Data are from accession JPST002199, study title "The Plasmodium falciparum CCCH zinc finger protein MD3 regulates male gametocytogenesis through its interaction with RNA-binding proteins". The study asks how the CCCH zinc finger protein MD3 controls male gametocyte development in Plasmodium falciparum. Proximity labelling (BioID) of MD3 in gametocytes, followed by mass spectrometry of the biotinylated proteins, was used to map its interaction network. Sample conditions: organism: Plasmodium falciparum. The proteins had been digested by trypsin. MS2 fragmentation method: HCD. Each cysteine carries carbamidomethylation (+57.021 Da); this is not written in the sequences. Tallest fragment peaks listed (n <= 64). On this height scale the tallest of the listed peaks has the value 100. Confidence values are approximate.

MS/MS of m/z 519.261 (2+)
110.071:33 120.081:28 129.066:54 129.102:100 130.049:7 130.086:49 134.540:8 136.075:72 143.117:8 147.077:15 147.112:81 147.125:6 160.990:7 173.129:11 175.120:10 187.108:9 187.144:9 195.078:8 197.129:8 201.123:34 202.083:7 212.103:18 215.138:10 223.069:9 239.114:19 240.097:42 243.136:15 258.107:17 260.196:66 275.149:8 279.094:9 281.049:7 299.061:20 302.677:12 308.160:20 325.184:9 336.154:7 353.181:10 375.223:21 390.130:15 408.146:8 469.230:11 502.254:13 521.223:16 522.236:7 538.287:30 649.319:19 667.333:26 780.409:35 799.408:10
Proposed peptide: EQIEYDIK (0.99)
PTMs: none | Explained intensity: 57% | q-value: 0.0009 | Neutral mass: 1036.507 Da | Residues the ladder does not order: E1-Q2
Annotation:
110.071 33 none
120.081 28 none
129.066 54 none
129.102 100 y1-H2O+
130.049 7 none
130.086 49 y1-NH3+
134.540 8 none
136.075 72 imm. Y
143.117 8 none
147.077 15 none
147.112 81 y1+
147.125 6 none
160.990 7 none
173.129 11 none
175.120 10 none
187.108 9 none
187.144 9 none
195.078 8 none
197.129 8 none
201.123 34 none
202.083 7 none
212.103 18 none
215.138 10 IE-CO internal
223.069 9 none
239.114 19 none
240.097 42 b2-H2O+
243.136 15 IE internal
258.107 17 b2+
260.196 66 y2+
275.149 8 none
279.094 9 none
281.049 7 none
299.061 20 none
302.677 12 none
308.160 20 none
325.184 9 none
336.154 7 none
353.181 10 b3-H2O+
375.223 21 y3+
390.130 15 none
408.146 8 none
469.230 11 none
502.254 13 none
521.223 16 IEYD internal
522.236 7 none
538.287 30 y4+
649.319 19 y5-H2O+
667.333 26 y5+
780.409 35 y6+
799.408 10 none